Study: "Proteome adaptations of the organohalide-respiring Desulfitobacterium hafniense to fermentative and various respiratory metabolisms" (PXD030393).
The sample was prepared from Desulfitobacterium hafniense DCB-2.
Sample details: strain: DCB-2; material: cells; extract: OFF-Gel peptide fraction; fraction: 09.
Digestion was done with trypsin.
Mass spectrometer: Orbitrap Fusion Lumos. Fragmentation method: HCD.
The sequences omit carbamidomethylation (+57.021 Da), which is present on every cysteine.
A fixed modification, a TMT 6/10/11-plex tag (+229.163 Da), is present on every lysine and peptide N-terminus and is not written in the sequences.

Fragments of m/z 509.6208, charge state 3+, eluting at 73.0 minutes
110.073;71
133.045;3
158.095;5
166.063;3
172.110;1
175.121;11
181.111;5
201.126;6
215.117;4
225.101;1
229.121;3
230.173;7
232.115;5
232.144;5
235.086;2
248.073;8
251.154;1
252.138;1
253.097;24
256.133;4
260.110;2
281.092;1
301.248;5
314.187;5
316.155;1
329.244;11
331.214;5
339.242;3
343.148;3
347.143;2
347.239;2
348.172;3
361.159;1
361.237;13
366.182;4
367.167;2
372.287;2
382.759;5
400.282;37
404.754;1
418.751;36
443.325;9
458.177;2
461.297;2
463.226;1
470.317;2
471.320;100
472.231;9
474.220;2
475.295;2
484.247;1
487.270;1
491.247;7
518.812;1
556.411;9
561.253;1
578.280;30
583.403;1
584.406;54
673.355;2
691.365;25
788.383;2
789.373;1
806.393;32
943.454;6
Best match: VAAIHDISCVGR (prob. 0.99)
Formula: C62[13C]4H112N19[15N]O19S; Theoretical neutral mass: 1525.8238 Da; Error: +11.0 ppm; Matched intensity: 93%; Protein: pyridoxal kinase (Dhaf_2653, B8FW67); Position in protein: 7-18; Protein's organism: Desulfitobacterium hafniense; Precursor neutral mass: 1525.841 Da; Residues the ladder does not order: none
Ions assigned:
175.121: y1+
232.144: y2+
331.214: y3+
491.247: y4+
578.280: y5+
691.365: y6+
806.393: y7+
943.454: y8+
472.231: y8++
329.244: b1+
400.282: b2+
471.320: b3+
584.406: b4+
361.237: b5++
418.751: b6++
475.295: b7++
518.812: b8++
158.095: y1-NH3+
215.117: y2-NH3+
314.187: y3-NH3+
474.220: y4-NH3+
561.253: y5-NH3+
673.355: y6-H2O+
788.383: y7-H2O+
789.373: y7-NH3+
463.226: y8-H2O++
301.248: a1+
372.287: a2+
443.325: a3+
556.411: a4+
201.126: IS internal
225.101: HD-CO internal
229.121: DI internal
232.115: CV-CO internal
248.073: SC internal
251.154: IH internal
253.097: HD internal
260.110: CV internal
316.155: DIS internal
343.148: ISC-H2O internal
347.143: SCV internal
361.159: ISC internal
366.182: IHD internal
110.073: imm H
133.045: imm C(cam)
230.173: intact tag